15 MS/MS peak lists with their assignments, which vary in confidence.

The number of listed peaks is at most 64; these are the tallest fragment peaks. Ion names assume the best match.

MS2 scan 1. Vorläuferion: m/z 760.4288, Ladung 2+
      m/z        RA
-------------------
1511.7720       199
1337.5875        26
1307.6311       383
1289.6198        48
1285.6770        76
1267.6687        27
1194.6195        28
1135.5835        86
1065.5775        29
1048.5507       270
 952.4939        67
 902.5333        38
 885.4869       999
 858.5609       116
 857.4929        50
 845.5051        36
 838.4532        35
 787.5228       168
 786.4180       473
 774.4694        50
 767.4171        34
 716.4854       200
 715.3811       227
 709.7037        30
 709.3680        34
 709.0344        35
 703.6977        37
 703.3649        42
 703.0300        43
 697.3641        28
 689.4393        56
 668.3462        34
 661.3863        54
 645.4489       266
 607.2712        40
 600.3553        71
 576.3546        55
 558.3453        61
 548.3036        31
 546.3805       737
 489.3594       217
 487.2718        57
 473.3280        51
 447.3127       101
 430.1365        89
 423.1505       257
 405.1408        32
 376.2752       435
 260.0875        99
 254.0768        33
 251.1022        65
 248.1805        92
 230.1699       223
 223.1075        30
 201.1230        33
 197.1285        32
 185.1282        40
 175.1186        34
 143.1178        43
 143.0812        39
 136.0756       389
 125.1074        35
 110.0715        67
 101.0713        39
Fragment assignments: none
Candidates, best first: unassigned
Neutral mass: 1518.843 Da

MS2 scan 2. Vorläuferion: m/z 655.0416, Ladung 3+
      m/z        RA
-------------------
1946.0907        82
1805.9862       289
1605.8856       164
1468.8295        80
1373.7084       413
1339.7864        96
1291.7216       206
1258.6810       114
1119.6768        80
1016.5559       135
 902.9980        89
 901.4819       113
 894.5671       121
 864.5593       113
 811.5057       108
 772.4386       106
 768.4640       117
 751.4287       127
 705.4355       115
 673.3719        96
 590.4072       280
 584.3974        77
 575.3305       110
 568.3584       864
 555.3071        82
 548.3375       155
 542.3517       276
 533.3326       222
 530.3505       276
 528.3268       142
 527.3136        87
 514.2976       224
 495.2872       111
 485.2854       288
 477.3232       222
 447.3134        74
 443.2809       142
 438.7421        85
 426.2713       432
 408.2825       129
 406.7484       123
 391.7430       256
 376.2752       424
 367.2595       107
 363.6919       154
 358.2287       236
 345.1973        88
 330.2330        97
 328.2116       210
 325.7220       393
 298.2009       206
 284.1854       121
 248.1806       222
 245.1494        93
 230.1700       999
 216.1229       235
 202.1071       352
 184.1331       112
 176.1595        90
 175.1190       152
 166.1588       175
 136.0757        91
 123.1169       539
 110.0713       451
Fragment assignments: none
Candidates, best first: no reliable match
Neutral mass: 1962.103 Da

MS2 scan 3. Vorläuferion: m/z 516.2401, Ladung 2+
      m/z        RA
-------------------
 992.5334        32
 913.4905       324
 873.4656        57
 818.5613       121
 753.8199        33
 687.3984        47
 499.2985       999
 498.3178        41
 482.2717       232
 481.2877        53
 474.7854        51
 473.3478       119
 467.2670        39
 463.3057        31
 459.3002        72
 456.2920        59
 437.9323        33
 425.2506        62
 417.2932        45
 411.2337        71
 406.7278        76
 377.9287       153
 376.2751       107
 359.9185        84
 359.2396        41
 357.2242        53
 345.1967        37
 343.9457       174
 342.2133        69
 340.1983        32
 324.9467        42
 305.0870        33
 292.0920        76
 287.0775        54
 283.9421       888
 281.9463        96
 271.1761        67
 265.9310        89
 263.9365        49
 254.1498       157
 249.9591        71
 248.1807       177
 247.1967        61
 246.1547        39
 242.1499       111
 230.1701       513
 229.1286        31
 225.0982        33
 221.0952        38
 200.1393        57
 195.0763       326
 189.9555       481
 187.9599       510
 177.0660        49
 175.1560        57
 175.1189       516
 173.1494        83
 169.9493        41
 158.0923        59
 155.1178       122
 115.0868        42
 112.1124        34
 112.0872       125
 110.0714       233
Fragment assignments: none
Candidates, best first: no confident match
Neutral mass: 1030.466 Da

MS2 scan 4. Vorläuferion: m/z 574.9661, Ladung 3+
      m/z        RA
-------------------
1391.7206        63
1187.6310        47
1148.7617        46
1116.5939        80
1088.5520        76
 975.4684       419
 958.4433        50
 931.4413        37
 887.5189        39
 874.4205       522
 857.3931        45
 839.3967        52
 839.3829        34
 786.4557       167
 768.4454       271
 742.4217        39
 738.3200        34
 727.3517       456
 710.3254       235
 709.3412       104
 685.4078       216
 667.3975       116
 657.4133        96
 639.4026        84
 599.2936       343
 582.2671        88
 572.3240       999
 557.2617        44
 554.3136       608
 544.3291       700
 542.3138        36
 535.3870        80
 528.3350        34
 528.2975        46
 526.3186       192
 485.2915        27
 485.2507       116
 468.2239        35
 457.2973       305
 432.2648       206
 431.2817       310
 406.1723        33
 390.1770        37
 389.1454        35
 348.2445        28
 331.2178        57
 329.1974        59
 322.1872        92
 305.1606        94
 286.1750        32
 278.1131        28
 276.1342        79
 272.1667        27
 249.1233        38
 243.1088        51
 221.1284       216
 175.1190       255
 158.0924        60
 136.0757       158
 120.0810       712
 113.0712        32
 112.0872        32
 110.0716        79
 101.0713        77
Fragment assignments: none
Candidates, best first: unidentified
Neutral mass: 1721.876 Da

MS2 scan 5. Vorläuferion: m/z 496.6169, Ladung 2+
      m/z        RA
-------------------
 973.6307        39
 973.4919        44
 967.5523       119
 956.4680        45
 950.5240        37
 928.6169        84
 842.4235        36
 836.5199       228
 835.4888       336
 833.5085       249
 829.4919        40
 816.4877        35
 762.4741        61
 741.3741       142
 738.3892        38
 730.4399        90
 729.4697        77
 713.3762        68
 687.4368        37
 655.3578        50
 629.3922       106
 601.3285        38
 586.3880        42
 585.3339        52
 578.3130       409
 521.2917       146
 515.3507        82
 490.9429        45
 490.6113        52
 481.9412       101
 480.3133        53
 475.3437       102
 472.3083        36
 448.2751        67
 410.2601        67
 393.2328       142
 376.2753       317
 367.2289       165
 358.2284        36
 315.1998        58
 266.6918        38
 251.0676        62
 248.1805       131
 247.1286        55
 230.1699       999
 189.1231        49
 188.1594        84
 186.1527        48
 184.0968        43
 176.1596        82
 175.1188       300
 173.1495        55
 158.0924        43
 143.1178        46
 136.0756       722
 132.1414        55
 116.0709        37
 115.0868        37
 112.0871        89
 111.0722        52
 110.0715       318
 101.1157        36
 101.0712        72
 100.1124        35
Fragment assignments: none
Candidates, best first: no confident match
Neutral mass: 991.219 Da

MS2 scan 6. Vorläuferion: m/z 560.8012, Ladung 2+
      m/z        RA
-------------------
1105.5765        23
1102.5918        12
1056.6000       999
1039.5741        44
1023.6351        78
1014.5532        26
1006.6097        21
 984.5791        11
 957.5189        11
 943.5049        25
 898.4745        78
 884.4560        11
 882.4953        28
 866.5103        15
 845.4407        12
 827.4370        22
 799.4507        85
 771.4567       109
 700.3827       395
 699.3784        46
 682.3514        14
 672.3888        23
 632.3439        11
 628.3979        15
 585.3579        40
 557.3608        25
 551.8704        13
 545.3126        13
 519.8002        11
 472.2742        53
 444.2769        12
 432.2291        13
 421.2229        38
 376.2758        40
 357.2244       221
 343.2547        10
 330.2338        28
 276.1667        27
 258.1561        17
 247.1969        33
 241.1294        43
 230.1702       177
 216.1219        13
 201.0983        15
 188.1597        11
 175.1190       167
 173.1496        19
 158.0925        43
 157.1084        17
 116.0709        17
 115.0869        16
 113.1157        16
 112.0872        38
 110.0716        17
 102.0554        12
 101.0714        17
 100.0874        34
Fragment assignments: y1 at 175.1190, y3 at 421.2229, b2 at 472.2742, b3 at 585.3579, b4 at 700.3827, b5 at 799.4507, y1-H2O at 157.1084, y1-NH3 at 158.0925, y2-CH4SO at 258.1561, y3-CH4SO at 357.2244, y6-CH4SO at 699.3784, a1 at 330.2338, a2 at 444.2769, a3 at 557.3608, a4 at 672.3888, a5 at 771.4567, Imm-Q at 101.0714, Imm-R-NH3 at 112.0872, intact tag at 230.1702
Candidates, best first:
#1 (+229.16)-QNLDVM(+15.99)R 55%
#2 other 45%
Neutral mass: 1119.588 Da

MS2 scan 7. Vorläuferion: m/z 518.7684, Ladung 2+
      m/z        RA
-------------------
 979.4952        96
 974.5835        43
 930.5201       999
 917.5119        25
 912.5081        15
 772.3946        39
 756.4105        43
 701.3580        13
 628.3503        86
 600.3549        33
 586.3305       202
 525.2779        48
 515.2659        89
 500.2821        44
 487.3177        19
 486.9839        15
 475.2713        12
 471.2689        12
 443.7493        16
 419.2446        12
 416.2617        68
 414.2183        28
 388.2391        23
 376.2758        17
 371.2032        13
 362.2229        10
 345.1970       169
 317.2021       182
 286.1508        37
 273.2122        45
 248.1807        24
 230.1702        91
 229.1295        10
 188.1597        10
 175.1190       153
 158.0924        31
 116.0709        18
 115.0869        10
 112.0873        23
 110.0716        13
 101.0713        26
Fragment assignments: none
Candidates, best first: unassigned
Neutral mass: 1035.522 Da

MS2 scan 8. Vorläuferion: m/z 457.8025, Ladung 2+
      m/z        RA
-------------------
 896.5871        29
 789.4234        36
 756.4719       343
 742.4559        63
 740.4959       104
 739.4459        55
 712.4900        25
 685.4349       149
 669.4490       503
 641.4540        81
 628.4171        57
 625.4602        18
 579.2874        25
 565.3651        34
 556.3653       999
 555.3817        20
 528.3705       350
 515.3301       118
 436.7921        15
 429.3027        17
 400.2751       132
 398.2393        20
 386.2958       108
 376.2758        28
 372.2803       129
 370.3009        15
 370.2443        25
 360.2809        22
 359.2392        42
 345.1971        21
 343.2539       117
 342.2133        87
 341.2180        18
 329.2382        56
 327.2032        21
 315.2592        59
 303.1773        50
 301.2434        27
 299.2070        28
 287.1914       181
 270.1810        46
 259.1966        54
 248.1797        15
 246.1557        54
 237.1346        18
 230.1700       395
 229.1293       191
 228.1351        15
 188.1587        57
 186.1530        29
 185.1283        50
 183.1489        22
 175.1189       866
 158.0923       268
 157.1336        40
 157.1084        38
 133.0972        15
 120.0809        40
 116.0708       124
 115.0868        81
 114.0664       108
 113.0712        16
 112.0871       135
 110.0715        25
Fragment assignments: y1 at 175.1189, y2 at 246.1557, y3 at 359.2392, y5 at 515.3301, y6 at 628.4171, b1 at 287.1914, b2 at 400.2751, b4 at 556.3653, b5 at 669.4490, y1-H2O at 157.1084, y1-NH3 at 158.0923, y2-NH3 at 229.1293, y3-NH3 at 342.2133, a1 at 259.1966, a2 at 372.2803, a3 at 429.3027, a4 at 528.3705, a5 at 641.4540, internal LA-CO at 157.1336, internal LA at 185.1283, internal LGV at 270.1810, internal GVLA at 341.2180, Imm-R-NH3 at 112.0871, intact tag at 230.1700
Candidates, best first:
#1 (+229.16)-GLGVLAR 55%
#2 other 45%
Neutral mass: 913.590 Da

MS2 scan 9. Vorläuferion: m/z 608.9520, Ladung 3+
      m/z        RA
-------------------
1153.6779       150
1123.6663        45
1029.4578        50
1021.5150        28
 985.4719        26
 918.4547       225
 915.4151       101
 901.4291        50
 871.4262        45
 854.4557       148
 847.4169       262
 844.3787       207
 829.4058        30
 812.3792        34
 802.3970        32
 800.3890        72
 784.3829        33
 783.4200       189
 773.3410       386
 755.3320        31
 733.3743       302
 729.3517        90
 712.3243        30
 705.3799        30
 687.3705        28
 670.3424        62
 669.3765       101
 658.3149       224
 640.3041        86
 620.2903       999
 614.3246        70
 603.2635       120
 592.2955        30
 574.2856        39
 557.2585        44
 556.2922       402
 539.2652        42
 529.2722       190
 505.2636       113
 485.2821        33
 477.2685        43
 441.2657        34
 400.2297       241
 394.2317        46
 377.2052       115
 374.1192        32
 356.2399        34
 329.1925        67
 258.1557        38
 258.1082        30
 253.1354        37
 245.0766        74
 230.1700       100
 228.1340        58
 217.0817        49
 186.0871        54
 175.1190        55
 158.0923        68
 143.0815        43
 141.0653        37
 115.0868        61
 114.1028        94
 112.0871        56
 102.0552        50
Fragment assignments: y1 at 175.1190, b1 at 377.2052, b2 at 505.2636, b3 at 620.2903, b4 at 733.3743, b5 at 847.4169, b6 at 918.4547, y1-NH3 at 158.0923, y2-CH4SO at 258.1557, y3-CH4SO at 329.1925, y4-CH4SO at 400.2297, y5-CH4SO at 529.2722, y6-CH4SO at 658.3149, b2-CH4SO at 441.2657, b3-CH4SO at 556.2922, b3-NH3 at 603.2635, b4-CH4SO at 669.3765, b5-CH4SO at 783.4200, b5-H2O at 829.4058, b6-CH4SO at 854.4557, b6-NH3 at 901.4291, a2 at 477.2685, a3 at 592.2955, a4 at 705.3799, Imm-E at 102.0552, Imm-R-NH3 at 112.0871, intact tag at 230.1700
Candidates, best first:
#1 (+229.16)-M(+15.99)QDLNAANEEAAM(+15.99)R 75%
#2 other 25%
Neutral mass: 1823.834 Da

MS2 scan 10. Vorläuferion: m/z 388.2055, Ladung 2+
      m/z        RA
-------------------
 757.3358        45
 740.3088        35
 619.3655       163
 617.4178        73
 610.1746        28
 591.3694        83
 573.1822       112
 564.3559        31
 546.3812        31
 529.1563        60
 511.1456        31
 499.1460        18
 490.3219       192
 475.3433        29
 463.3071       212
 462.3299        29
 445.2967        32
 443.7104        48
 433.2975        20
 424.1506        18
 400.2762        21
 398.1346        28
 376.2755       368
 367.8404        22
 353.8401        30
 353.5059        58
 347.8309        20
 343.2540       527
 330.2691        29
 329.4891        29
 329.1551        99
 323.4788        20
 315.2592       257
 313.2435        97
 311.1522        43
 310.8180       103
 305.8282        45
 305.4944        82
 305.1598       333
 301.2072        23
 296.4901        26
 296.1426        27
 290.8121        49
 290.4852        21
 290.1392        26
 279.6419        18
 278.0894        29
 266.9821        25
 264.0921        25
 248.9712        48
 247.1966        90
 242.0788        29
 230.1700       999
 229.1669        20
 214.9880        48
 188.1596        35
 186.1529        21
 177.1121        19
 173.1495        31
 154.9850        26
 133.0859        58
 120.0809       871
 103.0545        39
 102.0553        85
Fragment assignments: none
Candidates, best first: no peptide assigned
Neutral mass: 774.396 Da

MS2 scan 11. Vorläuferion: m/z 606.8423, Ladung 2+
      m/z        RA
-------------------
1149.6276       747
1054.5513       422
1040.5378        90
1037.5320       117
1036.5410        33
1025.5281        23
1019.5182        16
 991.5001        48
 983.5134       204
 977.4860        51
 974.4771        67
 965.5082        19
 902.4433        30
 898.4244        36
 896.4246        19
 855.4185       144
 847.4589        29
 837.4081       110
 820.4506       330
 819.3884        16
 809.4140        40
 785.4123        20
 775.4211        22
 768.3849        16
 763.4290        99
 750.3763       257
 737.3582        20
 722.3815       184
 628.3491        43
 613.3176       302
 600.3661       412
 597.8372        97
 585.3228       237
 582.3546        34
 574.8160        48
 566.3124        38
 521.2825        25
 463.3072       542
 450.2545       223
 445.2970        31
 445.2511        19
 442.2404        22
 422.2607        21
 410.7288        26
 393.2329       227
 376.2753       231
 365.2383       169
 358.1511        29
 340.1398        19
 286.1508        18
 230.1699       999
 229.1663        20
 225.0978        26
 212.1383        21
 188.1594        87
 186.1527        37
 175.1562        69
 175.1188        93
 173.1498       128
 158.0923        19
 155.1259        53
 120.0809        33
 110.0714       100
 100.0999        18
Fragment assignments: none
Candidates, best first: unidentified
Neutral mass: 1211.670 Da

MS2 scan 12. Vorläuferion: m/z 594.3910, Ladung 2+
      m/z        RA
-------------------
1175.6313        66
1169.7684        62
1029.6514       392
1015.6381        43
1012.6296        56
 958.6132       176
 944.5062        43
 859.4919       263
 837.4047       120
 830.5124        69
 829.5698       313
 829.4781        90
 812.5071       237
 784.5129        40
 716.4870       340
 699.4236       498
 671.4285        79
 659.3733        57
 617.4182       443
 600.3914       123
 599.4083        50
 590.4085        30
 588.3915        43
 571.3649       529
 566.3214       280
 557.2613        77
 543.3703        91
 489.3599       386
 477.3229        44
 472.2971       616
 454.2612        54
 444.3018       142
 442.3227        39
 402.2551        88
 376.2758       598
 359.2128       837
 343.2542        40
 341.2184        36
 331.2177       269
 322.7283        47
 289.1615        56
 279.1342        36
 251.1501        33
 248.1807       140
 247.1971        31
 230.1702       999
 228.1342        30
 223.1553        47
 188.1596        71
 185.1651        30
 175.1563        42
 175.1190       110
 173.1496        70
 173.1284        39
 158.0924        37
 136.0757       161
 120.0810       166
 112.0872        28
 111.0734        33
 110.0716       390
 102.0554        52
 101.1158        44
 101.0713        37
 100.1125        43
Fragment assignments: y1 at 376.2758, y2 at 489.3599, y4 at 617.4182, y5 at 716.4870, b1 at 343.2542, b2 at 472.2971, b3 at 571.3649, b5 at 699.4236, b6 at 812.5071, y4-H2O at 599.4083, y4-NH3 at 600.3914, a2 at 444.3018, a3 at 543.3703, a5 at 671.4285, a6 at 784.5129, internal VAG at 228.1342, internal VAGI at 341.2184, Imm-E at 102.0554, intact tag at 230.1702
Candidates, best first:
#1 (+229.16)-IEVAGIK(+229.16) 60%
#2 other 40%
Neutral mass: 1186.767 Da

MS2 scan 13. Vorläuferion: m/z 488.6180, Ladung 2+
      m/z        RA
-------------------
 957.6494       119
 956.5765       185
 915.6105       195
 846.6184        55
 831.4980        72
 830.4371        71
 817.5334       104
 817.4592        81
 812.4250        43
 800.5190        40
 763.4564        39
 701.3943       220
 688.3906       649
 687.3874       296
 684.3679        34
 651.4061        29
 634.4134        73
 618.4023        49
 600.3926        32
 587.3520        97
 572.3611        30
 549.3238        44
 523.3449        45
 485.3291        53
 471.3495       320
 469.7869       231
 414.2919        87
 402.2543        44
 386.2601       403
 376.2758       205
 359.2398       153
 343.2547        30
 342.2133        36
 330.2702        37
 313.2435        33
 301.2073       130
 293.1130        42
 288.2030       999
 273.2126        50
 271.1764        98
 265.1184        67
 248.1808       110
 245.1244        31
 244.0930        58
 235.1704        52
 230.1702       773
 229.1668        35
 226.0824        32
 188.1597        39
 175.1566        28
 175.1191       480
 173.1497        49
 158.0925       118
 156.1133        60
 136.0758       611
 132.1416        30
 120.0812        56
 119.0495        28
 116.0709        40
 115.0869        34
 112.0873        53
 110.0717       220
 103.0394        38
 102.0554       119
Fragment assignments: none
Candidates, best first: none found
Neutral mass: 975.221 Da

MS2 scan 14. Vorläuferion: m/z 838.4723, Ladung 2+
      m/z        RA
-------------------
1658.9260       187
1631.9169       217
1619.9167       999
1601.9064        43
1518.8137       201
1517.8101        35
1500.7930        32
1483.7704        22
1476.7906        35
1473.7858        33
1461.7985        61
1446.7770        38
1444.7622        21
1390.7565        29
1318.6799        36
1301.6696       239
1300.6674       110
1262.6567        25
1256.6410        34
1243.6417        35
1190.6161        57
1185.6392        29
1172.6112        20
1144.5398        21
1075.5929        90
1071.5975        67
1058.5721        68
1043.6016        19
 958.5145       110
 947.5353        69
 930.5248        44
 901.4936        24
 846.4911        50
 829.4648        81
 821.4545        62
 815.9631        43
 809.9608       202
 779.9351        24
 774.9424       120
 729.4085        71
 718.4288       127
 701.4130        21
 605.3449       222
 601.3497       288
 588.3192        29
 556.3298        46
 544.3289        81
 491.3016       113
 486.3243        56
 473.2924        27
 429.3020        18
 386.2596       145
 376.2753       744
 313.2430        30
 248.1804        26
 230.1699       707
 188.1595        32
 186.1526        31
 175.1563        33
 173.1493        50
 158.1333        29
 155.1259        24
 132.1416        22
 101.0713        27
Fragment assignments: none
Candidates, best first: not identified
Neutral mass: 1674.930 Da

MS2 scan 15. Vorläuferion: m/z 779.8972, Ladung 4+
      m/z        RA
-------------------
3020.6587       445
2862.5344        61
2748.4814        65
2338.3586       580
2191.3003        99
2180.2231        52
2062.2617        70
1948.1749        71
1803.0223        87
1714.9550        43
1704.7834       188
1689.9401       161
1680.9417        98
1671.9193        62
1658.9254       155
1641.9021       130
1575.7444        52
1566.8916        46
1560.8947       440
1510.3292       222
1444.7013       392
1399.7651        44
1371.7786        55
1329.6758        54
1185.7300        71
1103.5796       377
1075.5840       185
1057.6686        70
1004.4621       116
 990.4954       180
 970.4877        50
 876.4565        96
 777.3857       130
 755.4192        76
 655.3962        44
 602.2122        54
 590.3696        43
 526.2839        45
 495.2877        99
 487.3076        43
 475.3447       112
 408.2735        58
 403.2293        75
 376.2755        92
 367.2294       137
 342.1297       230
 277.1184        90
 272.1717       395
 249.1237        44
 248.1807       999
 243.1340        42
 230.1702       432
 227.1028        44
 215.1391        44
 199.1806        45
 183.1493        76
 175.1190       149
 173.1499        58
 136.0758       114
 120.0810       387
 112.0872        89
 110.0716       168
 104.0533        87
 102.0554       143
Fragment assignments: none
Candidates, best first: no confident match
Neutral mass: 3115.560 Da

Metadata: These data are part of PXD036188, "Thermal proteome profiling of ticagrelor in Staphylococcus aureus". The specimen is from Staphylococcus aureus. Enzymatic digestion was performed using trypsin. Instrument of acquisition: Q Exactive.